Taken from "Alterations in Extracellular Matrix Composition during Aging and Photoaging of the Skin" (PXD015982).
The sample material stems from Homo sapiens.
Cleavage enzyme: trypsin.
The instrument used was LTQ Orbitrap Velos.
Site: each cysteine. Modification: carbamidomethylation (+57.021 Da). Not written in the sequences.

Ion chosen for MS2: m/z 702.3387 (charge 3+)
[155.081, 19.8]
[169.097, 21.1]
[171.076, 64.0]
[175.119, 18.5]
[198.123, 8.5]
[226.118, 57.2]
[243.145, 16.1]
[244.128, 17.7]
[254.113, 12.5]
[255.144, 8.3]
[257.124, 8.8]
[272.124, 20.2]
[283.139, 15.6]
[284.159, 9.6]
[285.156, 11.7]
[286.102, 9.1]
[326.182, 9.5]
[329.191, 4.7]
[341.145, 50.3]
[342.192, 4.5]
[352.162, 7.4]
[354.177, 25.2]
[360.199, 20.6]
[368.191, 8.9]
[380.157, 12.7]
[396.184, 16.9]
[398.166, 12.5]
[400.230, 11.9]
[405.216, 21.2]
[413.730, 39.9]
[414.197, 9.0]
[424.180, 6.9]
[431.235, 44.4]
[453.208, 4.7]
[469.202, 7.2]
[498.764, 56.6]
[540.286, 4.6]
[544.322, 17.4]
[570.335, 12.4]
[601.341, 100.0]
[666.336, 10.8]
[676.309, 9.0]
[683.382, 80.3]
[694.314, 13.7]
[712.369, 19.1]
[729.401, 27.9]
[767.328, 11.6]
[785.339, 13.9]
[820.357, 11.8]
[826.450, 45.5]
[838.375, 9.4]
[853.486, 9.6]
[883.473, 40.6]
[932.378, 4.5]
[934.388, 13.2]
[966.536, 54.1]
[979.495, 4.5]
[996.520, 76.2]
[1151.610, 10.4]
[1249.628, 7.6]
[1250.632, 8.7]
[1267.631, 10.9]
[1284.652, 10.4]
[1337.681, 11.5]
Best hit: GSPGADGPAGAP(ox)GTP(ox)GPQGIAGQR
Confidence: 40%
Precursor neutral mass: 2103.994 Da
Peak labels:
int. PG: 155.081
int. PA: 169.097
int. P(ox)G: 171.076
y1: 175.119
int. PQ-CO: 198.123
int. PQ: 226.118
int. P(ox)GT-H2O: 254.113
int. AGQ: 257.124
int. P(ox)GT: 272.124
int. GPQ: 283.139
int. PGAD: 341.145
b5-H2O: 352.162
y3: 360.199
int. P(ox)GPQ: 396.184
int. PGADG: 398.166
y8-NH3++: 405.216
y8++: 413.730
y4: 431.235
int. P(ox)GPQG: 453.208
y10++: 498.764
y11-H2O++: 540.286
y5: 544.322
y6: 601.341
y7-NH3: 712.369
y7: 729.401
b10: 767.328
b11-H2O: 820.357
y8: 826.450
b11: 838.375
y9: 883.473
y10-NH3: 979.495
y10: 996.520
y13-H2O: 1249.628
y13-H2O isotope: 1250.632
y13: 1267.631